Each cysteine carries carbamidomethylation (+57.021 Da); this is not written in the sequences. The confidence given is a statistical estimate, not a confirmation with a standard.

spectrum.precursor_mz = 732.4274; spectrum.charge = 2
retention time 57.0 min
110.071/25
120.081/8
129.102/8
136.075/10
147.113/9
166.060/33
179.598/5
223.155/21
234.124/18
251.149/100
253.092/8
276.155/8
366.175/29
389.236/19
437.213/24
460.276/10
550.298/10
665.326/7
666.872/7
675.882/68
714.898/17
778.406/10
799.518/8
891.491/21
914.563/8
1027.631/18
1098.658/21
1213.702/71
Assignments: 147.113 -> y1, 276.155 -> y2, 389.236 -> y3, 460.276 -> y4, 799.518 -> y7, 914.563 -> y8, 1027.631 -> y9, 1098.658 -> y10, 1213.702 -> y11, 675.882 -> y12²⁺, 251.149 -> b2, 366.175 -> b3, 437.213 -> b4, 550.298 -> b5, 665.326 -> b6, 778.406 -> b7, 891.491 -> b8, 129.102 -> y1-H2O, 666.872 -> y12-H2O²⁺, 223.155 -> a2, 253.092 -> int(HD), 110.071 -> H immonium
Likeliest peptide: LHDALDILLALEK (confidence 99%)
Mods: none | Formula: C67H114N16O20 | Calculated mass: 1462.8395 Da | Backbone bonds with an ion: 12 of 12 | Measured neutral mass: 1462.840 Da | Residues the ladder does not order: none

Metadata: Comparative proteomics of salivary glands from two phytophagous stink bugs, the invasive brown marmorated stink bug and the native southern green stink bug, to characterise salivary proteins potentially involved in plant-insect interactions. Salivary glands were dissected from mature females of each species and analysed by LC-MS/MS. Proteins were proteolysed with trypsin. Spectra from Q Exactive Plus.